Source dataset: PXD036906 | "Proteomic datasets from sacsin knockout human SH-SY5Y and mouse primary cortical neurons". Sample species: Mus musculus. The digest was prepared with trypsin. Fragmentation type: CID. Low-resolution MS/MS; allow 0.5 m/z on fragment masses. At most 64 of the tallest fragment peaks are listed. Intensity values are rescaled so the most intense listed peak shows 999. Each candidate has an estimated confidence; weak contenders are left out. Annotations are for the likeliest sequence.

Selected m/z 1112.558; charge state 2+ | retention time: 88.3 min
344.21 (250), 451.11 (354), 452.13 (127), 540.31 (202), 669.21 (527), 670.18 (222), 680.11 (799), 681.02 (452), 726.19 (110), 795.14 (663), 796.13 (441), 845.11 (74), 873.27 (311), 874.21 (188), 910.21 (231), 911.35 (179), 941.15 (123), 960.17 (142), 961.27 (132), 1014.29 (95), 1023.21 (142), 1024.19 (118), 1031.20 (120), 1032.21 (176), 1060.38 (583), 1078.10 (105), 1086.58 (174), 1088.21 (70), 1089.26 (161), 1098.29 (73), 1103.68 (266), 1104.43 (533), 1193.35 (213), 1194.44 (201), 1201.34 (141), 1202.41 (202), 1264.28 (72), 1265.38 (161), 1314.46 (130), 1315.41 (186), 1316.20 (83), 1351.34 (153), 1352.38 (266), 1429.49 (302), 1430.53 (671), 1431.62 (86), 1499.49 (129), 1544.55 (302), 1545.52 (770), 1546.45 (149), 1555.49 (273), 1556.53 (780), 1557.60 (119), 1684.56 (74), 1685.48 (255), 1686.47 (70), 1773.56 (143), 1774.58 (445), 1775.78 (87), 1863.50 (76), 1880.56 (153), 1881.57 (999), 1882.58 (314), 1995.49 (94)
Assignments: y3 (451.11), y5 (680.11), y6 (795.14), y7 (910.21), y8 (1023.21), y10 (1193.35), y11 (1264.28), y12 (1351.34), y14 (1555.49), y15 (1684.56), y17 (1880.56), b1 (344.21), b3 (540.31), b4 (669.21), b5 (726.19), b6 (873.27), b7 (960.17), b8 (1031.20), b9 (1088.21), b10 (1201.34), b11 (1314.46), b12 (1429.49), b13 (1544.55), b15 (1773.56), b8-NH3 (1014.29), a6 (845.11), parent-H2O++ (1103.68), parent-NH3++ (1104.43), y3 isotope (452.13), b4 isotope (670.18), y5 isotope (681.02), y6 isotope (796.13), b6 isotope (874.21), y10 isotope (1194.44)
Possible identities: {"[TMT6plex]-NPVEGFSAGLIDDNDLYR": 0.99}
Chemical formula: C95[13C]4H151N24[15N]O33
Monoisotopic mass: 2223.1011 Da
Cleavages seen: 13 of 17
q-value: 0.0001
Measured neutral mass: 2223.101 Da
Order taken from the database: P2-V3, N14-D15, L16-R18